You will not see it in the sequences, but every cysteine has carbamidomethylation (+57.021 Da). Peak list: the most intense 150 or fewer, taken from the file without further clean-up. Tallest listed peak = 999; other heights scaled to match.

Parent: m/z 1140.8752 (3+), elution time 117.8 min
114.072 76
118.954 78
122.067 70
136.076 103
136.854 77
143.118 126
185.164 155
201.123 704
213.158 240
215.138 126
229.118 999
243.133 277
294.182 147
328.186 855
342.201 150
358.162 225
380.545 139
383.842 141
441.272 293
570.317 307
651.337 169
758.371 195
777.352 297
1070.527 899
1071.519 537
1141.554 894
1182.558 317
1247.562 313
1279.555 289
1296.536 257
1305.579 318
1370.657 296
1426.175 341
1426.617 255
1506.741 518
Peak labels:
ion	m/z
int. IV-CO	185.164
a(2)+	201.123
int. IV	213.158
int. LE-CO	215.138
b(2)+	229.118
int. LE	243.133
y(2)+	294.182
b(3)+	328.186
int. VLE	342.201
int. LED	358.162
b(4)+	441.272
b(5)+	570.317
y(5)+	651.337
y(9)+	1070.527
y(22)++	1247.562
y(25)++	1426.175
y(13)+	1506.741
Match: DIVLELEDMGFDIEASHHEVAPGQHEIDFK (90%)
PTMs: none | Mass error: +1.7 ppm | Cleavages seen: 9 of 29 | Measured neutral mass: 3419.604 Da

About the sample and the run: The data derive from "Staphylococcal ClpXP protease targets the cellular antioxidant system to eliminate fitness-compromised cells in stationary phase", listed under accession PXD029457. The analysed material came from Staphylococcus aureus. Digest: trypsin. The mass spectrometer was Orbitrap Fusion Lumos.